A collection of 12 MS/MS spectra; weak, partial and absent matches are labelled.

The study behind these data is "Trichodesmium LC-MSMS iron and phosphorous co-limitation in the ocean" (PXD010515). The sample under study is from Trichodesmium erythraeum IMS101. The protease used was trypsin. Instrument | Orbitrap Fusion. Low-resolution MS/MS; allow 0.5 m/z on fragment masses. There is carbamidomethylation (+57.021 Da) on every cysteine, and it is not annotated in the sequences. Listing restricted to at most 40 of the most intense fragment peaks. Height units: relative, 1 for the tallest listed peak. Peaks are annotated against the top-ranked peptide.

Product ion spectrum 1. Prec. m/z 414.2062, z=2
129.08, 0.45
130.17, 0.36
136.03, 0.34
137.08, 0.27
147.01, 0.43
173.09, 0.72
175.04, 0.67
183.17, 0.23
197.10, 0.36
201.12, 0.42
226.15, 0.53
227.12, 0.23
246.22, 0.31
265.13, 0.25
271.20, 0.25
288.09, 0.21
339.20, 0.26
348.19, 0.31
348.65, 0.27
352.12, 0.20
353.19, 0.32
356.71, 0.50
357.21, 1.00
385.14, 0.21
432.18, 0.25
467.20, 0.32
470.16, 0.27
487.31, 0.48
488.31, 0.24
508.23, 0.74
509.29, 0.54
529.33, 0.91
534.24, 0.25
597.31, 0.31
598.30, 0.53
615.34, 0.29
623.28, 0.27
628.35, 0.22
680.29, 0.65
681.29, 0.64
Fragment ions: 175.04 (y1) | 288.09 (y2) | 508.23 (y4) | 623.28 (y5) | 680.29 (y6) | 271.20 (y2-NH3) | 136.03 (immonium Y)
Best hit: FGDGYLR
Conf.: confident
Mods: none
Backbone bonds with an ion: 5 of 6
From protein: Aminotransferase (Tery_2717, Q111B9)

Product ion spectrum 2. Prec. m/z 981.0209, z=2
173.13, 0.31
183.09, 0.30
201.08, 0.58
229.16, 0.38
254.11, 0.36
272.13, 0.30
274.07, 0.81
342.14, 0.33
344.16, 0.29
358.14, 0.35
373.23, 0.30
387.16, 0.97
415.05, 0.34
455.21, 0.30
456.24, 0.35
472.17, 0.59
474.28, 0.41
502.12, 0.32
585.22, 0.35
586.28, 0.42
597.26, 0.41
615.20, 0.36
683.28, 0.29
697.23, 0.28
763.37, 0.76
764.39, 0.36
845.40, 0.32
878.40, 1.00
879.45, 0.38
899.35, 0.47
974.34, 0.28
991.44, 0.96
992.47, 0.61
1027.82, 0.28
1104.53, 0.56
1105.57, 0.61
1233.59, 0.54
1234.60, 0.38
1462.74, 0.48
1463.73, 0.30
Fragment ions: 373.23 (y3) | 474.28 (y4) | 763.37 (y7) | 878.40 (y8) | 991.44 (y9) | 1104.53 (y10) | 1233.59 (y11) | 845.40 (y15^2) | 201.08 (b2) | 272.13 (b3) | 387.16 (b4) | 615.20 (b6) | 974.34 (y9-NH3) | 183.09 (b2-H2O) | 254.11 (b3-H2O) | 597.26 (b6-H2O) | 173.13 (a2) | 764.39 (y7 isotope) | 879.45 (y8 isotope) | 992.47 (y9 isotope) | 1234.60 (y11 isotope)
Best hit: LSADIDLELLDSSDTLIK
Conf.: confident
Mods: none
Backbone bonds with an ion: 11 of 17
From protein: Peptidase-like (Tery_1891, Q114C7)

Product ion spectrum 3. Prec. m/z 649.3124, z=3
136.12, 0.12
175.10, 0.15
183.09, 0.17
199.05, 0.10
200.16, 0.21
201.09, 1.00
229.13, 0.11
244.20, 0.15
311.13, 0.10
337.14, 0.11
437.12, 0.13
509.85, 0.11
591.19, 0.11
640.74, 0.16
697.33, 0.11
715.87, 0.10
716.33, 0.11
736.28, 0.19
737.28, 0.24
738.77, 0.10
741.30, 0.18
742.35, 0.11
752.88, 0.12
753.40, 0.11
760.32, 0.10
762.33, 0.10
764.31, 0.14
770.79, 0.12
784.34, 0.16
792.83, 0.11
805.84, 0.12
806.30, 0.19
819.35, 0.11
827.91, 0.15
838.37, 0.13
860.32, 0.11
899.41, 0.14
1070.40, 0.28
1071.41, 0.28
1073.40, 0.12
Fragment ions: 764.31 (b15^2) | 792.83 (b16^2)
Best hit: GNINGTGNELDNNITGNTK
Conf.: tentative

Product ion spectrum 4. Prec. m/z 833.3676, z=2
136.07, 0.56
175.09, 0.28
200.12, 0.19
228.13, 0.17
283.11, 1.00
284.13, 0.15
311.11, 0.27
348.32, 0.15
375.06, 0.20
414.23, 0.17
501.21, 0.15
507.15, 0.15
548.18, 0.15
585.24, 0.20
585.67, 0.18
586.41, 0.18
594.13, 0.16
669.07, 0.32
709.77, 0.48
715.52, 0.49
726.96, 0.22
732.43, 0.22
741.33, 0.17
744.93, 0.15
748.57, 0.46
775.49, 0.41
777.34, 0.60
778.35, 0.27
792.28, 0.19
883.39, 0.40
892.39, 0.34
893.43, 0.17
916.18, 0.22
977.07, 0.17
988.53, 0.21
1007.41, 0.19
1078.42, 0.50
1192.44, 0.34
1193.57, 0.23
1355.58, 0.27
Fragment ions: 175.09 (y1) | 501.21 (y3) | 777.34 (y5) | 892.39 (y6) | 1007.41 (y7) | 1078.42 (y8) | 1192.44 (y9) | 1355.58 (y10) | 311.11 (b2) | 283.11 (a2) | 136.07 (immonium Y) | 778.35 (y5 isotope) | 893.43 (y6 isotope) | 1193.57 (y9 isotope)
Best hit: FYYNADDLYYYR
Conf.: confident
Mods: none
Backbone bonds with an ion: 8 of 11
From protein: Serine/threonine protein kinase (Tery_1036, Q117B6)

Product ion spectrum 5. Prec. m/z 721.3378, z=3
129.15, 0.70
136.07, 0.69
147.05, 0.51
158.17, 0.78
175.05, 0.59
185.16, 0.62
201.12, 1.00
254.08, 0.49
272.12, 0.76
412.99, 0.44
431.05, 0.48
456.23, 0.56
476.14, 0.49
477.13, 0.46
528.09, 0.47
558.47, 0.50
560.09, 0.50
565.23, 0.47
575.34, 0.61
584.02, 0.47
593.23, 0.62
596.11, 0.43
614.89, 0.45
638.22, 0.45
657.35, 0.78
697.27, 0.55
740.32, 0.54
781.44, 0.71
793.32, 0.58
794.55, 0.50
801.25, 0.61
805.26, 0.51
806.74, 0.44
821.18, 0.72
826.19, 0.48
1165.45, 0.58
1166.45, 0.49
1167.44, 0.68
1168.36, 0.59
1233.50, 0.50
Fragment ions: 147.05 (y1) | 593.23 (y5) | 584.02 (y10^2) | 129.15 (y1-H2O) | 614.89 (b11-H2O^2) | 136.07 (immonium Y)
Best hit: EPDEFGGTYYSILPEGM[+15.9949]IK
Conf.: tentative

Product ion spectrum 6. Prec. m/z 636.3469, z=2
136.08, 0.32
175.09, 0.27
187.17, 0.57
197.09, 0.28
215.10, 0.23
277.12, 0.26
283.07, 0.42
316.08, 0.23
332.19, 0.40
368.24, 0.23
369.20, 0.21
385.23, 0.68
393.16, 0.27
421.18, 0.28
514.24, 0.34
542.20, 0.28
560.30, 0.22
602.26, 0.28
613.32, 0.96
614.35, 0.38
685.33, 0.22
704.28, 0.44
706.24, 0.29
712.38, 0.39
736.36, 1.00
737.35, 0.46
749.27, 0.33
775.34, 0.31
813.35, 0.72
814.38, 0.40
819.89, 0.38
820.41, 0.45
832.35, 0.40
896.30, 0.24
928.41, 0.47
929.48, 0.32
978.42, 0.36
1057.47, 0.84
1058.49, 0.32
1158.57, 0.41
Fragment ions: 175.09 (y1) | 385.23 (y3) | 514.24 (y4) | 613.32 (y5) | 712.38 (y6) | 813.35 (y7) | 928.41 (y8) | 1057.47 (y9) | 1158.57 (y10) | 215.10 (b2) | 560.30 (b5) | 368.24 (y3-NH3) | 197.09 (b2-H2O) | 542.20 (b5-H2O) | 187.17 (a2) | 316.08 (a3) | 614.35 (y5 isotope) | 814.38 (y7 isotope) | 929.48 (y8 isotope) | 1058.49 (y9 isotope)
Best hit: ITEDTVVEPLR
Conf.: confident
Mods: none
Backbone bonds with an ion: 9 of 10
From protein: Type II and III secretion system protein (Tery_1609, Q115D6)

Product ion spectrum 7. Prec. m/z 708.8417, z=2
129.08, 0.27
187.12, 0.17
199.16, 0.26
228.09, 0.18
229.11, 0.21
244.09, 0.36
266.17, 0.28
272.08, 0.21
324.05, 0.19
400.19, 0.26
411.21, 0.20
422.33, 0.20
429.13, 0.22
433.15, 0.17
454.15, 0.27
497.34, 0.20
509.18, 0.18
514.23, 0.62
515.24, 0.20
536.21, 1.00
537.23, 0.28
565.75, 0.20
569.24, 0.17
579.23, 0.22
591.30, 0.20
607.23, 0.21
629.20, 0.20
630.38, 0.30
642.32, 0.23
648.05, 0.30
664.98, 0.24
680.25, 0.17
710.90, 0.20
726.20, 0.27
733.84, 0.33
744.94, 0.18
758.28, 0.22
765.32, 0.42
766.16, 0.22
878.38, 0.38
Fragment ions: 536.21 (y4) | 765.32 (y6) | 878.38 (y7) | 411.21 (b4) | 537.23 (y4 isotope) | 766.16 (y6 isotope)
Best hit: [-17.0265]-QALDQLNDPYTR
Conf.: fairly confident
Mods: cyclisation to pyroglutamate on the N-terminus
Backbone bonds with an ion: 4 of 11
From protein: Carboxyl-terminal-processing protease (Tery_2406, Q112F0)

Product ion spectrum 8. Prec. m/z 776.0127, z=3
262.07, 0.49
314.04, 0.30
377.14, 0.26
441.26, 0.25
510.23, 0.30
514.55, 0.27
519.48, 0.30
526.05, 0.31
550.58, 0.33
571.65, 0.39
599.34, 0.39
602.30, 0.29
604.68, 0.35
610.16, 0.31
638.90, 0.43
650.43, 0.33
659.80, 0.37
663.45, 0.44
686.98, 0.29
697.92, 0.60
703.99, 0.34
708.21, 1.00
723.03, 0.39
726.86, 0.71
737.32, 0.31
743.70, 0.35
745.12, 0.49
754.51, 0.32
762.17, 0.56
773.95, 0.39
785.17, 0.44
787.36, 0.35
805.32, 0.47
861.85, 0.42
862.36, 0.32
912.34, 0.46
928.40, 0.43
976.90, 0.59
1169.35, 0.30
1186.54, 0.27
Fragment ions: 650.43 (y6) | 912.34 (y8) | 1169.35 (y10) | 861.85 (y16^2) | 976.90 (y18^2) | 262.07 (b2) | 708.21 (b13^2) | 602.30 (y17-H2O^3) | 805.32 (b7 or y15^2)
Best hit: M[+15.9949]NLETISSGAHQEDFNSSSQK
Conf.: fairly confident
Mods: oxidation on M1
Backbone bonds with an ion: 6 of 20
From protein: ABC-1 (Tery_3296, Q10ZC0)

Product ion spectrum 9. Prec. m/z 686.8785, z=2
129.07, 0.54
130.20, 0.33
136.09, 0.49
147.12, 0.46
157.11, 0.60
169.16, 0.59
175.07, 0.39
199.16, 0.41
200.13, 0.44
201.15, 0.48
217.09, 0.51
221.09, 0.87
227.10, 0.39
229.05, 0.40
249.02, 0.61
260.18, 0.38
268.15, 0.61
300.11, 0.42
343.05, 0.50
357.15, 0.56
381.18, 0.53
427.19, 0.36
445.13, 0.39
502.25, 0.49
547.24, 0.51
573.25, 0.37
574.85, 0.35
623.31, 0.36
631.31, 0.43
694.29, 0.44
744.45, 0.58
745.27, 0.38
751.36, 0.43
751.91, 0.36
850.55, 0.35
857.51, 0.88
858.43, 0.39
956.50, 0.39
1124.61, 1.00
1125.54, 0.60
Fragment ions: 147.12 (y1) | 502.25 (y4) | 631.31 (y5) | 744.45 (y6) | 857.51 (y7) | 956.50 (y8) | 1124.61 (y10) | 249.02 (b2) | 129.07 (y1-H2O) | 221.09 (a2) | 858.43 (y7 isotope) | 1125.54 (y10 isotope)
Best hit: M[+15.9949]TPAVLIENLQK
Conf.: confident
Mods: oxidation on M1
Backbone bonds with an ion: 7 of 11
From protein: Daunorubicin resistance ABC transporter ATPase subunit (Tery_4160, Q10X58)

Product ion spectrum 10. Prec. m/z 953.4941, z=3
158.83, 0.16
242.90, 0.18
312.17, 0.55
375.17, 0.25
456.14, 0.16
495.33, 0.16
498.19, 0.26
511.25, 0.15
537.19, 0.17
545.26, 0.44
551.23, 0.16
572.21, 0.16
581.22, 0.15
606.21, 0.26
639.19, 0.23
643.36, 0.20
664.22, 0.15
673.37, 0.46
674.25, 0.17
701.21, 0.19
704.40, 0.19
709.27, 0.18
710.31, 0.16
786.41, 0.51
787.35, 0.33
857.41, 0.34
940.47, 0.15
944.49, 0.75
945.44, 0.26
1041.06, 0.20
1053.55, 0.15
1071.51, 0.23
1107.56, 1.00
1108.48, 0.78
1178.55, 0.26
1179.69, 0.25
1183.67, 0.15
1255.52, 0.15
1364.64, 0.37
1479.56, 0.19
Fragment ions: 375.17 (y3) | 545.26 (y5) | 673.37 (y6) | 786.41 (y7) | 857.41 (y8) | 944.49 (y9) | 1107.56 (y10) | 1178.55 (y11) | 1364.64 (y12) | 1479.56 (y13) | 1183.67 (b11) | 940.47 (b9-NH3) | 1053.55 (b10-NH3) | 674.25 (y6 isotope) | 787.35 (y7 isotope) | 945.44 (y9 isotope) | 1108.48 (y10 isotope) | 1179.69 (y11 isotope)
Best hit: VNSVNQLSDILPVDWAYSALQGLAER
Conf.: fairly confident
Mods: none
Backbone bonds with an ion: 11 of 25
From protein: Carbohydrate-selective porin OprB (Tery_4515, Q10W74)

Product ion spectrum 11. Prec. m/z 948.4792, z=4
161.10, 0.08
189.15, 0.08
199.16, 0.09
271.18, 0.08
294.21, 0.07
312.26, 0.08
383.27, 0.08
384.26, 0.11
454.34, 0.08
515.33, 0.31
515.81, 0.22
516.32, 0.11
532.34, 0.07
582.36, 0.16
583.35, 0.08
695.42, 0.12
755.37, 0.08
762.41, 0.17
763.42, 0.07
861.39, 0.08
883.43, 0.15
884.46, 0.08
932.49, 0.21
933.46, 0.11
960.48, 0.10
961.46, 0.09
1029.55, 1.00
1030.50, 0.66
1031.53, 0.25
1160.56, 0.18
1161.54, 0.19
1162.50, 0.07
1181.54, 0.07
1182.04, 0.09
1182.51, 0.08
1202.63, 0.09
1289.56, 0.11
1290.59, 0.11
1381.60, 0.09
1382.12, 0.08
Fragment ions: 532.34 (y4) | 762.41 (y6) | 932.49 (y8) | 1029.55 (y9) | 515.33 (y9^2) | 1160.56 (y10) | 1289.56 (y11) | 1182.04 (y20^2) | 189.15 (b2) | 1382.12 (b25^2) | 161.10 (a2) | 763.42 (y6 isotope) | 933.46 (y8 isotope) | 1290.59 (y11 isotope)
Best hit: GMFPTIAAQIVDNAPYEKVEDVLEMPGLTEEQKK
Conf.: fairly confident
Mods: none
Backbone bonds with an ion: 8 of 33
From protein: Photosystem II extrinsic protein U (psbU, Q10VH7)

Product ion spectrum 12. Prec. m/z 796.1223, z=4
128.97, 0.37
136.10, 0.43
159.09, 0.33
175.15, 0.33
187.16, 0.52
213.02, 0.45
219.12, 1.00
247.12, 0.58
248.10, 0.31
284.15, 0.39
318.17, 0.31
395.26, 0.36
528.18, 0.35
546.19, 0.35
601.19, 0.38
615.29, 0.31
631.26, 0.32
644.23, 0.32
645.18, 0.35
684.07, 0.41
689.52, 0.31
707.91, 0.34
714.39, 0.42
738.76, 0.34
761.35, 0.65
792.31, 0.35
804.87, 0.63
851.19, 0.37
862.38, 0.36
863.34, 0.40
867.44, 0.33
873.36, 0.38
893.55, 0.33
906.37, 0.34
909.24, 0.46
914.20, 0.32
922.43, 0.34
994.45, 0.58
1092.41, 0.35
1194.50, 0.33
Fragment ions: 395.26 (y3) | 645.18 (y5) | 792.31 (y6) | 893.55 (y7) | 994.45 (y8) | 873.36 (y22^3) | 247.12 (b2) | 318.17 (b3) | 1092.41 (b9) | 128.97 (y1-H2O) | 219.12 (a2) | 136.10 (immonium Y) | 159.09 (immonium W)
Best hit: VFACSPWDESFKNEGAYAQTTFHIFTK
Conf.: fairly confident
Mods: only the fixed ones
Backbone bonds with an ion: 9 of 26
From protein: FHA domain containing protein (Tery_4670, Q10VT6)